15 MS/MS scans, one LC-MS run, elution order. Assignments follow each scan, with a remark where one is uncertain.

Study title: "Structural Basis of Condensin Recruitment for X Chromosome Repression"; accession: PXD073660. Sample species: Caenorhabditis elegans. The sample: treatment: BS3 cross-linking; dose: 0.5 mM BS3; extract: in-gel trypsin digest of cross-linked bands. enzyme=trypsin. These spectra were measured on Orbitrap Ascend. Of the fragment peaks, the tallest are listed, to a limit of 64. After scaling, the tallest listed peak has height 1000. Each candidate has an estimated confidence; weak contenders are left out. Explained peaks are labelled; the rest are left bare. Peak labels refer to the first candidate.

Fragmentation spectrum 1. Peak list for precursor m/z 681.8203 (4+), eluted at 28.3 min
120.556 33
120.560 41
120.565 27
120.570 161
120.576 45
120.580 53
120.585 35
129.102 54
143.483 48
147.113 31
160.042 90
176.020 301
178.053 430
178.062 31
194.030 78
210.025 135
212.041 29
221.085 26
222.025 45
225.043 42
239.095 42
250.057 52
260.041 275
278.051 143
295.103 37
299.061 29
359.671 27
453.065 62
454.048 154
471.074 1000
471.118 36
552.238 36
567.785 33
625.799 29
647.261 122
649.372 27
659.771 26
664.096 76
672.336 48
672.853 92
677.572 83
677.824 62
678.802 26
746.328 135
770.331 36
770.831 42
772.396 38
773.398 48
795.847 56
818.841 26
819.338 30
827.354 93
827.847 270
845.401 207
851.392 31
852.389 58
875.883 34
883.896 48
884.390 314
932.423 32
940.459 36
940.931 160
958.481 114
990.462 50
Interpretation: none found
Neutral mass: 2723.252 Da

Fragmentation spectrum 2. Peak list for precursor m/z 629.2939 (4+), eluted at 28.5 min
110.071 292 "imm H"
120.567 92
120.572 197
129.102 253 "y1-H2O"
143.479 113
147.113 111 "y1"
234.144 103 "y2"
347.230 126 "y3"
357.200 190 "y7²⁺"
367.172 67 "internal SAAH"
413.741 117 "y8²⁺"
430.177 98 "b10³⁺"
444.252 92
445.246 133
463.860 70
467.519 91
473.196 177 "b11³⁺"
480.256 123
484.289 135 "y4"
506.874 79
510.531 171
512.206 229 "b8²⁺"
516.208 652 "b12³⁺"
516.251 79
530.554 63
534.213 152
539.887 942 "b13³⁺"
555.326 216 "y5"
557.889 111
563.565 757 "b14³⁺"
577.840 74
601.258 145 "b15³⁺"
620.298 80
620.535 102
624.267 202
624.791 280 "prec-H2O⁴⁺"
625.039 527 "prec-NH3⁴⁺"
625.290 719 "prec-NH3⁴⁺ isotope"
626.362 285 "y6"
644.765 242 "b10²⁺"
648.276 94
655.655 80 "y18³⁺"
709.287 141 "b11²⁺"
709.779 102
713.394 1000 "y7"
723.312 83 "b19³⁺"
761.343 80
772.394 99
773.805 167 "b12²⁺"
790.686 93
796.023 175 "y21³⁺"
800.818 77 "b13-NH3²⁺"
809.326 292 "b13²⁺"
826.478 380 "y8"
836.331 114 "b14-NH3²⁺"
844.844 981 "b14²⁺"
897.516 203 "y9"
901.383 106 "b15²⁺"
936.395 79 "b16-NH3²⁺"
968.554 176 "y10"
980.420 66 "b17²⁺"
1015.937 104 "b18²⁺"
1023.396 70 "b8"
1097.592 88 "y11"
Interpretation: KM(diox)EESRDDQHEEAALSAAHLSK
How sure: 0.80
Neutral mass: 2513.146 Da

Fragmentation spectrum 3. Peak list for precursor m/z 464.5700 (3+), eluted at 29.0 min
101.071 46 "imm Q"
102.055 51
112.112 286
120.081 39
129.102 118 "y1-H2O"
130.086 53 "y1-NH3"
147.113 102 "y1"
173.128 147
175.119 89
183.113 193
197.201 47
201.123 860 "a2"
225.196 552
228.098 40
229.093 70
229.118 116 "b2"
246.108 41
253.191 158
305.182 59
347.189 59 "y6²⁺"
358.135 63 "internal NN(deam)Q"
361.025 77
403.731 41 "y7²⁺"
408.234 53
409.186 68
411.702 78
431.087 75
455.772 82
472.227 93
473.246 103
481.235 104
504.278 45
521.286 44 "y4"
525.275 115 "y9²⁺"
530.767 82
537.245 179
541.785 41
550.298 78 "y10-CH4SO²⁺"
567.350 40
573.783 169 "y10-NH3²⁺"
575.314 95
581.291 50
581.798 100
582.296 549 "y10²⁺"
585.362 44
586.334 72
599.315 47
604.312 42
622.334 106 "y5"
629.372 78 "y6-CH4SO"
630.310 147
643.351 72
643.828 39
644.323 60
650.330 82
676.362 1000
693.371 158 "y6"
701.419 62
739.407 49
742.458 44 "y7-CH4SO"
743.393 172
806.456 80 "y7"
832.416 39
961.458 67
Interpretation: DLNN(deam)QLATAM(ox)RK
How sure: 0.65
Next best: DLNNQ(deam)LATAM(ox)RK (0.30)
The peaks do not settle the modification site.
Neutral mass: 1390.688 Da

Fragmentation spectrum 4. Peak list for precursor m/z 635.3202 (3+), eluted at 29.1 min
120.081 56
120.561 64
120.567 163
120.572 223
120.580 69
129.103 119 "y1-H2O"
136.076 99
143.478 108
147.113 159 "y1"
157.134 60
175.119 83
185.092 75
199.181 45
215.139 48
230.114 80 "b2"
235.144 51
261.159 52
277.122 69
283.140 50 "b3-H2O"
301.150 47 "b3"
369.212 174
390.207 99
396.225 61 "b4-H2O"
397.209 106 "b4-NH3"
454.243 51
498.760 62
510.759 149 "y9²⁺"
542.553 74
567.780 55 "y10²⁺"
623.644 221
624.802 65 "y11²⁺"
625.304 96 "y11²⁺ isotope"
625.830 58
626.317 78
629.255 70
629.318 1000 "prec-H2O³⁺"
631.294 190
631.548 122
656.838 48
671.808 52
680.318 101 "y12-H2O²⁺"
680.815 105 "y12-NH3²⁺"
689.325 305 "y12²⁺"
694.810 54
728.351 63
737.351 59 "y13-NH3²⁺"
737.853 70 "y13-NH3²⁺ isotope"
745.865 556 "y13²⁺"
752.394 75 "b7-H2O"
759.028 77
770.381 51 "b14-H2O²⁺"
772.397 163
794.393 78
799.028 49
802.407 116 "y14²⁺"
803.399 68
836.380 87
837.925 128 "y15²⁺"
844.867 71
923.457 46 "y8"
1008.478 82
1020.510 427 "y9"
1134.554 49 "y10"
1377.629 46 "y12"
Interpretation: QTAIIENNPS(-h2o)HLEQAEK
How sure: 0.35
Next best: QTAIIENNPSHLE(-h2o)QAEK (0.25); QTAIIENNPSHLEQAE(-h2o)K (0.25)
The peaks do not settle the modification site.
Neutral mass: 1902.939 Da

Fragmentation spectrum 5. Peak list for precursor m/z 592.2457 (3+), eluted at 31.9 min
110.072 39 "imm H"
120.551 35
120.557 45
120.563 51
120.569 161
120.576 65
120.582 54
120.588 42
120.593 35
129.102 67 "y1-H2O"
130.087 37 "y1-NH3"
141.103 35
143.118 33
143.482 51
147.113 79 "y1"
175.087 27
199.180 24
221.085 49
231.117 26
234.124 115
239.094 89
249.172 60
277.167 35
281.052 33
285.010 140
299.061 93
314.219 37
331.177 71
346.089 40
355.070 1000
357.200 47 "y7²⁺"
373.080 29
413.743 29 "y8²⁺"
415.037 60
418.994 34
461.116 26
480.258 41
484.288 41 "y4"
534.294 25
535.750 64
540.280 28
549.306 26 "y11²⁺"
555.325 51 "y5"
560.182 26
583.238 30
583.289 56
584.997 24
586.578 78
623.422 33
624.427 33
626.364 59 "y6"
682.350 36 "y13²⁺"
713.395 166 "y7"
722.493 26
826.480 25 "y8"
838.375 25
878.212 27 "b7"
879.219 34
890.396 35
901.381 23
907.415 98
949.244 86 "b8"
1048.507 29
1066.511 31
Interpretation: DDQHEEAALSAAHLSK and an iron(III) ion in place of three protons (+52.911 Da), position not fixed by the fragments
How sure: 0.90
Neutral mass: 1773.715 Da

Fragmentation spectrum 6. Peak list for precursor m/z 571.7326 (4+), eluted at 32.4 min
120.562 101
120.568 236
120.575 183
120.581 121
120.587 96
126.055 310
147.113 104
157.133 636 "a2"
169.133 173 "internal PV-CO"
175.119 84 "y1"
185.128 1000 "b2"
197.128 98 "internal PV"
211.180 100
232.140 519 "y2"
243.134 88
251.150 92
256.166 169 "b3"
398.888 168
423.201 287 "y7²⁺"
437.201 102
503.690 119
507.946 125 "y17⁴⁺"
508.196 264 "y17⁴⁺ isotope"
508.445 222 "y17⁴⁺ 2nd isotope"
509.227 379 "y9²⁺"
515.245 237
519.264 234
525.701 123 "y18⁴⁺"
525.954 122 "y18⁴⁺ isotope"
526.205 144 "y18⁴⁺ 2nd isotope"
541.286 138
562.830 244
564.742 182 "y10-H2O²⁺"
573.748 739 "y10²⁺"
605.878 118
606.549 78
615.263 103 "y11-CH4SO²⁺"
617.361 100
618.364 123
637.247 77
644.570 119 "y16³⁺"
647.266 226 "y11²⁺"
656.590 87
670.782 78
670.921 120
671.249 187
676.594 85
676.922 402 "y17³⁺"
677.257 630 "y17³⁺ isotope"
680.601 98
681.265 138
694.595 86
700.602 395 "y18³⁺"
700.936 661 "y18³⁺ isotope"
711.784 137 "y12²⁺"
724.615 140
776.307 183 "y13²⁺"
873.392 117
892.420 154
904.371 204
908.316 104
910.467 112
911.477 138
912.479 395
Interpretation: LAAPVEVEEM(ox)EGDNNRNDGR + an iron(III) ion in place of three protons (+52.911 Da) (site open)
How sure: 0.90
Neutral mass: 2282.901 Da

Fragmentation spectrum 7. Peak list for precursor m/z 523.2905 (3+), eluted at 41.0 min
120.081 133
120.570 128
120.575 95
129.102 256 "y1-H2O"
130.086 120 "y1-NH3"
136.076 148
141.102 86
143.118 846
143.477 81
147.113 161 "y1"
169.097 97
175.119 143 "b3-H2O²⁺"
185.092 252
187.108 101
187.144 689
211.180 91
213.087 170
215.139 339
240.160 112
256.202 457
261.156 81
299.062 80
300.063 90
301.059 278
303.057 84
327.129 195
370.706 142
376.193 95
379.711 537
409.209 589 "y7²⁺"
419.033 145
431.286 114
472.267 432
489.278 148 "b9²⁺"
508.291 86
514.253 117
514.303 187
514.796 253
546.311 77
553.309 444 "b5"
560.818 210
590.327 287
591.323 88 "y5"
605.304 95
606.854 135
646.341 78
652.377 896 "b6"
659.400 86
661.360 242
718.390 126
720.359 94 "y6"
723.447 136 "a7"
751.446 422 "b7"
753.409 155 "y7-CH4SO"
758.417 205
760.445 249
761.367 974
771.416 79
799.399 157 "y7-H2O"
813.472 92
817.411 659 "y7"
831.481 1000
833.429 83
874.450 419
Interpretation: IRPADVVPET(-h2o)IM(ox)TK
How sure: 0.20
Next best: IRPADVVPETIM(ox)T(-h2o)K (0.20)
The peaks do not settle the modification site.
Neutral mass: 1566.850 Da

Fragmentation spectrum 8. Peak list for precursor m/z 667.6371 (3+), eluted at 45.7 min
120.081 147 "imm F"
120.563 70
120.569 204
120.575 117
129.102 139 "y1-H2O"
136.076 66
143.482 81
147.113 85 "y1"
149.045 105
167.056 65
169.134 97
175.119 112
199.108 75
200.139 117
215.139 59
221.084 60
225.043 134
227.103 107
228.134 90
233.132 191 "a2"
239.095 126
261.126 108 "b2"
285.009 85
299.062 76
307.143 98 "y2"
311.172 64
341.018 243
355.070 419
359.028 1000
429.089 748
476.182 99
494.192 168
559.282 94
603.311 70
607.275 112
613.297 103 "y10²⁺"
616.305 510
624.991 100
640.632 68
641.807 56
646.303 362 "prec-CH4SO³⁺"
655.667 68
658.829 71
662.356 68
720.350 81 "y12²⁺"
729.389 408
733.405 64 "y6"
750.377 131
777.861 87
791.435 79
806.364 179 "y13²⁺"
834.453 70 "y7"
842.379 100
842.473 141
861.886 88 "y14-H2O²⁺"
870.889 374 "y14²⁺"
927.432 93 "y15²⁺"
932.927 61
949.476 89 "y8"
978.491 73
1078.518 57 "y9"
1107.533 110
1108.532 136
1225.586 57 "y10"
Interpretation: M(ox)LED(cam)DVFEDTANKIC(cam)K
How sure: 0.40
Next best: M(ox)LE(cam)DDVFEDTANKIC(cam)K (0.20); M(ox)LEDD(cam)VFEDTANKIC(cam)K (0.15)
The peaks do not settle the modification site.
Neutral mass: 1999.889 Da

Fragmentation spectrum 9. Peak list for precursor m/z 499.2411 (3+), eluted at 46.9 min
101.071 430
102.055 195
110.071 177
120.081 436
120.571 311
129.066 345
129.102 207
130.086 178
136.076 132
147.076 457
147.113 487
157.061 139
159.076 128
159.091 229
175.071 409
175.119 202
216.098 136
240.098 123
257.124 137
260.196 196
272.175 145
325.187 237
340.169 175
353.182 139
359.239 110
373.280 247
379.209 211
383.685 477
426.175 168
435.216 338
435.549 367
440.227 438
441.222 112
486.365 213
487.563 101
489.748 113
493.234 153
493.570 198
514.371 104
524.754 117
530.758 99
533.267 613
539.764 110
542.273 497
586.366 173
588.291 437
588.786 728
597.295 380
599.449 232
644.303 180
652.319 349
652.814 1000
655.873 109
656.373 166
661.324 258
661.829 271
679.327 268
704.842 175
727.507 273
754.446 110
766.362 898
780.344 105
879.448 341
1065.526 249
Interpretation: none found
Neutral mass: 1494.701 Da

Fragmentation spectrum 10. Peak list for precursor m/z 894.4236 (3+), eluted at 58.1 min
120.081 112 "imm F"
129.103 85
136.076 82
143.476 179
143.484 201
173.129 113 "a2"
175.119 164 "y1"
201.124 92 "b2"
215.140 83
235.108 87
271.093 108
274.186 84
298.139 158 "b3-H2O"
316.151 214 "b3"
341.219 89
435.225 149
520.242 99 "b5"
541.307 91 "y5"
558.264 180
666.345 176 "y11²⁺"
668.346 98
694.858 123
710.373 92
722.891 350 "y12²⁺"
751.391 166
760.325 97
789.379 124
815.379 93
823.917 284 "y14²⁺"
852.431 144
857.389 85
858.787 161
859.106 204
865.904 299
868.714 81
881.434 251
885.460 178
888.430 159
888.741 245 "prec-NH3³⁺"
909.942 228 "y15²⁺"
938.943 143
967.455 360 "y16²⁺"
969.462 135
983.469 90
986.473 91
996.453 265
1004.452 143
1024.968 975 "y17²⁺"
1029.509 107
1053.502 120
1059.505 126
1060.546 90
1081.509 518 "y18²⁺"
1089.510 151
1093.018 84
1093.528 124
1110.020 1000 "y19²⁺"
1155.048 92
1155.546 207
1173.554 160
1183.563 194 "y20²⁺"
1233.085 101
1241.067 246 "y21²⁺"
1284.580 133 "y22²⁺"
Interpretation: LSDFGLDDD(cam)SDLPEFNRFPPATR
How sure: 0.25
Next best: LSDFGLDDDSD(cam)LPEFNRFPPATR (0.15); LSDFGLDD(cam)DSDLPEFNRFPPATR (0.15); LSDFGLDDDSDLPE(cam)FNRFPPATR (0.10)
The peaks do not settle the modification site.
Neutral mass: 2680.249 Da

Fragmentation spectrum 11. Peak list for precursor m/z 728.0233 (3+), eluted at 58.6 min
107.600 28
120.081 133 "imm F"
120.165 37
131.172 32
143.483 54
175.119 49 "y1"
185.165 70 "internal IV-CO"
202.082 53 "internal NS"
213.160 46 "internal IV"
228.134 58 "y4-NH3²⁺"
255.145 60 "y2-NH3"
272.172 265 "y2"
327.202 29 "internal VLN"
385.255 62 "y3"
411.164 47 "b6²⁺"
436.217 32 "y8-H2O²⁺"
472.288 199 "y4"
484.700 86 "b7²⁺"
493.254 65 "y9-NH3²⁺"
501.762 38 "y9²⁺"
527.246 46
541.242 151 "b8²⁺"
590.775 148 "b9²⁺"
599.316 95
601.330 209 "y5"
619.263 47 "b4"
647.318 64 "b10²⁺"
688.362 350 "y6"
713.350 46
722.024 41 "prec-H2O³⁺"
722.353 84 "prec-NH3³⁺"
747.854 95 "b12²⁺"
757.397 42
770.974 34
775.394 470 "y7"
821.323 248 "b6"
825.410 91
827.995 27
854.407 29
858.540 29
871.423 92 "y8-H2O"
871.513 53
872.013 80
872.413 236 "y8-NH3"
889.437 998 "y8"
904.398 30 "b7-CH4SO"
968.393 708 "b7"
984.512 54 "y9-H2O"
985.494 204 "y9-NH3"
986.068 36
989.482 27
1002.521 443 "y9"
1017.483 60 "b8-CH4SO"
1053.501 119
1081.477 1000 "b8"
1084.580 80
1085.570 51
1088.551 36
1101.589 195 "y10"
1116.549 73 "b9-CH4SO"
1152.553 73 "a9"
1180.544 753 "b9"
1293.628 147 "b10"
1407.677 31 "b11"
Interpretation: (ac)-RSWM(ox)SDFIVLNSSESLPR
How sure: 0.35
Neutral mass: 2181.048 Da

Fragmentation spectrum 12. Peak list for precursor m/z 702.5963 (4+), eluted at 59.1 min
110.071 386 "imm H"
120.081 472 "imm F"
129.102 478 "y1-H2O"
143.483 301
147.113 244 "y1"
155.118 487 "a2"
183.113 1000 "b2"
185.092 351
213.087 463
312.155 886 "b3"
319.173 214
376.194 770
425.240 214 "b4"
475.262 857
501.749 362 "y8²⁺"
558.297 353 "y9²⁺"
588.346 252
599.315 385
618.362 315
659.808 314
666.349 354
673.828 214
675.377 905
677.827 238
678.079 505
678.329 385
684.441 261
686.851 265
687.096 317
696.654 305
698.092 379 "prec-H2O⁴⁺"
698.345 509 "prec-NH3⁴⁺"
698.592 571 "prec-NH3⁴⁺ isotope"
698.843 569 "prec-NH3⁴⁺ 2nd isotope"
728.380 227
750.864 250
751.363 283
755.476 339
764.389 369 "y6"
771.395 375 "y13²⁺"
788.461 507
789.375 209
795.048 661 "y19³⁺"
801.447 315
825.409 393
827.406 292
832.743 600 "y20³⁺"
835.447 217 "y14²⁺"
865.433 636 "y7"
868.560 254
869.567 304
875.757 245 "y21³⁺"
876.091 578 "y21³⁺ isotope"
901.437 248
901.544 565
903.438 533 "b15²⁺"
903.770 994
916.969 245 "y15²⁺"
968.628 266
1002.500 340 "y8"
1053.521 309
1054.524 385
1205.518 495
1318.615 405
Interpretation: (+26)-VGELNC(cam)FEYKSPLEIHTIEDM(ox)IK
How sure: 0.85
Mass error: +0.1 ppm; Cleavages seen: 11 of 22; Neutral mass: 2806.356 Da

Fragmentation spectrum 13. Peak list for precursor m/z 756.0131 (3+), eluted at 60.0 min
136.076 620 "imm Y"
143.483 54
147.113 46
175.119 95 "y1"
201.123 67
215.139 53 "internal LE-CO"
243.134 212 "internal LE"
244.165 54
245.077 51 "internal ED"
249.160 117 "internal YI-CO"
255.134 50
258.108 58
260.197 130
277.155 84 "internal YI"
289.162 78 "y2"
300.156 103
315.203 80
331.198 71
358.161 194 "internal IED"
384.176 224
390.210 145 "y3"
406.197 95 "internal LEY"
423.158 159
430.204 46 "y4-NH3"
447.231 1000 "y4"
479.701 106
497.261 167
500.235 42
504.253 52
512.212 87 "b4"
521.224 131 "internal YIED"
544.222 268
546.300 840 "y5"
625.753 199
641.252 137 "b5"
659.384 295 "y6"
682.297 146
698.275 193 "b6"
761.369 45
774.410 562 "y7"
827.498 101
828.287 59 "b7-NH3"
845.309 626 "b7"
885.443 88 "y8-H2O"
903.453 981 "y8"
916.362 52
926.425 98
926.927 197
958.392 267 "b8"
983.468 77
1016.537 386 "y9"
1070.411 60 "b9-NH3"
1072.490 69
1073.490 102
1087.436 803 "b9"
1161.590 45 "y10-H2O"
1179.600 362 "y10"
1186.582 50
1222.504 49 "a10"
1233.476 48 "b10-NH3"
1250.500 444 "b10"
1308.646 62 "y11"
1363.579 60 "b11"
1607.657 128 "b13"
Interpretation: NPNE(cam)EGM(ox)LEYIEDIVGTNR
How sure: 0.50
Neutral mass: 2265.017 Da

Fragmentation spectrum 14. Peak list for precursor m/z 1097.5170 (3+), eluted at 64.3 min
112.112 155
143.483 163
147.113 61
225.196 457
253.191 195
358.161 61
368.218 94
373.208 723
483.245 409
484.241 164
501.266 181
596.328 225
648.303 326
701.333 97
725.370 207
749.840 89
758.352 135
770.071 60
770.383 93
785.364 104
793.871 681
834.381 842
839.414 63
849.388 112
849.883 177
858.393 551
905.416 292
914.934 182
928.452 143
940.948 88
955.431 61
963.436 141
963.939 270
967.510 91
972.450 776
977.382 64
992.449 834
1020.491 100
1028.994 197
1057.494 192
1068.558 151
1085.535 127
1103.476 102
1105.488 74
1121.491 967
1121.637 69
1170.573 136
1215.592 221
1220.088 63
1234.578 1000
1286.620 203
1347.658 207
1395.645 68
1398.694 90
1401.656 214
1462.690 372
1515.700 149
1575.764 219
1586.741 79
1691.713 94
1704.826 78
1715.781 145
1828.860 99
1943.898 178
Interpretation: none found
Neutral mass: 3289.529 Da

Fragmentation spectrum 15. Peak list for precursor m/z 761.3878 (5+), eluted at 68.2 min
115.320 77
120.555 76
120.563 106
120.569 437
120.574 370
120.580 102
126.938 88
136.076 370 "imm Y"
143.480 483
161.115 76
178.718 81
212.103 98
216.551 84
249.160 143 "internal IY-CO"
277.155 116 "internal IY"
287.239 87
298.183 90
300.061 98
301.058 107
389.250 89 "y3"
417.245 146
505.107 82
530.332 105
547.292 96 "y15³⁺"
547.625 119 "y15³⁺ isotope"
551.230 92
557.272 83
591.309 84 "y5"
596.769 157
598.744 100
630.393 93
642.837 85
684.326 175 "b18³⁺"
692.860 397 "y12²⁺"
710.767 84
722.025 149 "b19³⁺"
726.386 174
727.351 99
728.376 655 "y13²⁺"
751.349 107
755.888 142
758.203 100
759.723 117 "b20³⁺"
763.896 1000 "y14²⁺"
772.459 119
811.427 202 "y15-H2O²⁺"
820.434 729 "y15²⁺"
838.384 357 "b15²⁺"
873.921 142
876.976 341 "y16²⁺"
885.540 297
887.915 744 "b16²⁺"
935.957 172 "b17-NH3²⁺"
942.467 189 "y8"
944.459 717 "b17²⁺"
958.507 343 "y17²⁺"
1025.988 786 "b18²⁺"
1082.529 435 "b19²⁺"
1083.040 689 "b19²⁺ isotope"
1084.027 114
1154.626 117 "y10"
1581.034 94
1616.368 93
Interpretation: AM(diox)NGVTEKDRPSVEEVIYLLAATELVHVDSDKNK
How sure: 0.30
Neutral mass: 3801.903 Da